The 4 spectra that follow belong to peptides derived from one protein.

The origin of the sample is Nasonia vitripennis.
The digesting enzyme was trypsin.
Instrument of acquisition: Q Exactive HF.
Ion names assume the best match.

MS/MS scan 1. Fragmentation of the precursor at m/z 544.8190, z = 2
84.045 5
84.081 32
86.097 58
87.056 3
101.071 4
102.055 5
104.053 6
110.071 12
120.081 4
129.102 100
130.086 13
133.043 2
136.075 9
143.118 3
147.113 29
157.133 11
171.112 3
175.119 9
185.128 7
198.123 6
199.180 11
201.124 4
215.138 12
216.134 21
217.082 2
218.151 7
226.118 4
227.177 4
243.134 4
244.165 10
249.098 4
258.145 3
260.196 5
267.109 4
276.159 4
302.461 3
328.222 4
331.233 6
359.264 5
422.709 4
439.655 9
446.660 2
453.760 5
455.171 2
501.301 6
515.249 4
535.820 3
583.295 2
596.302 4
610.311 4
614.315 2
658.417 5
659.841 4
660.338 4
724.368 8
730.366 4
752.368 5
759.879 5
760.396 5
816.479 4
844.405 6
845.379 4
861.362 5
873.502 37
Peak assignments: 147.113: y1, 260.196: y2, 359.264: y3, 658.417: y6, 816.479: y8, 873.502: y9, 501.301: y10(2+), 216.134: b2, 730.366: b8, 129.102: y1-H2O, 130.086: y1-NH3, 198.123: b2-H2O, 84.045: Imm-E-H2O, 84.081: Imm-K-NH3, 86.097: Imm-L/I, 102.055: Imm-E
Peptide: SKGGTAVEVIK (confidence 0.99)

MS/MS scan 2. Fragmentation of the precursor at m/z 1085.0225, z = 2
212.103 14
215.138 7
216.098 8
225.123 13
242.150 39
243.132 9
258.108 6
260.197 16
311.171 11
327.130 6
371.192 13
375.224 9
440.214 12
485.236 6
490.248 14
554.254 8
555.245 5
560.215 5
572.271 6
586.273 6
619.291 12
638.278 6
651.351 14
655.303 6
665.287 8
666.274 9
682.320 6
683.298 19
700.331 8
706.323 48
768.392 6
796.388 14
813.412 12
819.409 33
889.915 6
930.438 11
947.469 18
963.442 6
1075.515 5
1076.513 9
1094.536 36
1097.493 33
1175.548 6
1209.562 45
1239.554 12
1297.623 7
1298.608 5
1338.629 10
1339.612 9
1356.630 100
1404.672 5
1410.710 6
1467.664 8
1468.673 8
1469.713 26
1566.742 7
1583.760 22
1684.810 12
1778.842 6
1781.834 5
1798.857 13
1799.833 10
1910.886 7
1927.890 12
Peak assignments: 260.197: y2, 375.224: y3, 490.248: y4, 619.291: y5, 706.323: y6, 819.409: y7, 947.469: y8, 1094.536: y9, 1209.562: y10, 1356.630: y11, 1469.713: y12, 1583.760: y13, 1684.810: y14, 1798.857: y15, 1927.890: y16, 242.150: b2, 371.192: b3, 485.236: b4, 700.331: b6, 813.412: b7, 1075.515: b9, 930.438: y8-NH3, 1338.629: y11-H2O, 1339.612: y11-NH3, 1566.742: y13-NH3, 1781.834: y15-NH3, 225.123: b2-NH3, 682.320: b6-H2O, 683.298: b6-NH3, 796.388: b7-NH3, 1076.513: precursor-NH3(2+), 216.098: int NT, 258.108: int QE
Peptide: LQENTNIFDFQLSEDDIK (confidence 0.99)

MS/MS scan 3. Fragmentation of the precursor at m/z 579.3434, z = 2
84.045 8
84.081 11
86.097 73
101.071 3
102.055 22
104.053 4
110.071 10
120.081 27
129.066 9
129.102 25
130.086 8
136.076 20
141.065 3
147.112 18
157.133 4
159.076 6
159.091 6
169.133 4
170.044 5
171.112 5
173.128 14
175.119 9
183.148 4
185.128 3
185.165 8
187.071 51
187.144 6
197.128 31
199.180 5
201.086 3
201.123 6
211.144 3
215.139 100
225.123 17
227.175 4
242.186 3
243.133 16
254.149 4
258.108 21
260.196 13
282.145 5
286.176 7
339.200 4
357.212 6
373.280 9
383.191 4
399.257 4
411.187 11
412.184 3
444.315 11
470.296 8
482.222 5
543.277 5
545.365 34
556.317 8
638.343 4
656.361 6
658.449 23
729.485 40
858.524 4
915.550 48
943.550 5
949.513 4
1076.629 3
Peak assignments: 147.112: y1, 260.196: y2, 373.280: y3, 444.315: y4, 545.365: y5, 658.449: y6, 729.485: y7, 858.524: y8, 915.550: y9, 243.133: b2, 129.102: y1-H2O, 130.086: y1-NH3, 242.186: y2-H2O, 225.123: b2-H2O, 282.145: b3-H2O, 411.187: b4-H2O, 482.222: b5-H2O, 102.055: a1, 215.139: a2, 157.133: int AI-CO, 159.076: int GE-CO, 171.112: int IG, 185.128: int AI, 187.071: int GE, 199.180: int LL-CO, 201.086: int EA, 227.175: int LL, 258.108: int GEA, 286.176: int AIT, 357.212: int AITA, 399.257: int ITAL, 84.045: Imm-E-H2O, 84.081: Imm-K-NH3, 86.097: Imm-L/I
Peptide: EIGEAITALLK (confidence 0.99)

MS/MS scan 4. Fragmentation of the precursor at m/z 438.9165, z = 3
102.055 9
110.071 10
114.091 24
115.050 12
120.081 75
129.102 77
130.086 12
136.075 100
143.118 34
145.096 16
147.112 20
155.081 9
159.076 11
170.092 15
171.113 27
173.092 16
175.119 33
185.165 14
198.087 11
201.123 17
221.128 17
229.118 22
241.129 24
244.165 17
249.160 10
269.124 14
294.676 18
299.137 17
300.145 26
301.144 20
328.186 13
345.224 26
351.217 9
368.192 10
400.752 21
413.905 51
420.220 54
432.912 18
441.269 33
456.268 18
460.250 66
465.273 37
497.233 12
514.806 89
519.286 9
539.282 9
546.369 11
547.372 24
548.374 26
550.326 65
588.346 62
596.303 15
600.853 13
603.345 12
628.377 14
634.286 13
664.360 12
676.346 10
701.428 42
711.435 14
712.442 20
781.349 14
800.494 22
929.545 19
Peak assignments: 175.119: y1, 345.224: y3, 460.250: y4, 588.346: y5, 294.676: y5(2+), 701.428: y6, 351.217: y6(2+), 800.494: y7, 400.752: y7(2+), 929.545: y8, 465.273: y8(2+), 514.806: y9(2+), 550.326: y10(2+), 600.853: y11(2+), 115.050: b2, 456.268: y8-H2O(2+), 198.087: b3-H2O, 269.124: b4-H2O, 368.192: b5-H2O, 497.233: b6-H2O, 596.303: b7-H2O, 432.912: precursor-H2O(3+), 328.186: int VEV, 441.269: int VEVI, 102.055: Imm-E
Peptide: GGTAVEVIKDAVR (confidence 0.99)

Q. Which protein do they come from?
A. NADP-dependent oxidoreductase domain-containing protein (A0A7M6W5M5).

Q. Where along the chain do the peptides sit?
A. SKGGTAVEVIK (52-62), GGTAVEVIKDAVR (54-66), EIGEAITALLK (83-93), LQENTNIFDFQLSEDDIK (297-314).

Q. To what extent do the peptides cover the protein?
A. The peptides include 44 of the 343 residues of the protein (13%).